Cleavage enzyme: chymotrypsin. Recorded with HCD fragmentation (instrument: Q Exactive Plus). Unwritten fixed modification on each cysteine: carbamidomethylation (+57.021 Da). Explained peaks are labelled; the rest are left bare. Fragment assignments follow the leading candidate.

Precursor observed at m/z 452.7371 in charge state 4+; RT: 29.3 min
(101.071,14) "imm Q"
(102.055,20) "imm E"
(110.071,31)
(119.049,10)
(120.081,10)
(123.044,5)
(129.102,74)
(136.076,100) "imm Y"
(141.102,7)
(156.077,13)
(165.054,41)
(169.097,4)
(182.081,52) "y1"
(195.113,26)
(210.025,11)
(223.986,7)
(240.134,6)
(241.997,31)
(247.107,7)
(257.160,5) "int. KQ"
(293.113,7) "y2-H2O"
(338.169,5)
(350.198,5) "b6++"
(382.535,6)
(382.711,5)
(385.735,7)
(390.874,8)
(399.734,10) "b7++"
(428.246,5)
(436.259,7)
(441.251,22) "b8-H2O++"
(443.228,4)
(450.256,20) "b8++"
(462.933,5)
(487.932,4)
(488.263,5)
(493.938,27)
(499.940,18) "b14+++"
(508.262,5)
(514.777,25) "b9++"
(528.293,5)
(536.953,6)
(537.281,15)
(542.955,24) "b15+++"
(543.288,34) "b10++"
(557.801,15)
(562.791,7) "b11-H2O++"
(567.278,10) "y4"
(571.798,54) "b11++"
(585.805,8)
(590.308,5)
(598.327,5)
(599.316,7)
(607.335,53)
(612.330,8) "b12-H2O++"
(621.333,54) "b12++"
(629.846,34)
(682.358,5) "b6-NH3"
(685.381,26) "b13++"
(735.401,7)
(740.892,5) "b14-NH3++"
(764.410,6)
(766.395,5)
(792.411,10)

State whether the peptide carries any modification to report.
Nope.

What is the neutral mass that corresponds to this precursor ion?
1806.919 Da, calculated as (m/z − 1.00728) × 4.

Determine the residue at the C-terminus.
Y (tyrosine).

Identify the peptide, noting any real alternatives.
GERRVTVTEGGVKQEY [0.99]

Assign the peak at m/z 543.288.
The identity of the m/z 543.288 peak is b10++: the first 10 residues (GERRVTVTEG), charge 2+.

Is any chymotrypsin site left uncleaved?
No missed sites.

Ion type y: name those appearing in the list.
y1 and y4.

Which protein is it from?
RNA 2'-O-methyltransferase FBLL1 (FBLL1, A6NHQ2), residues 131 to 146.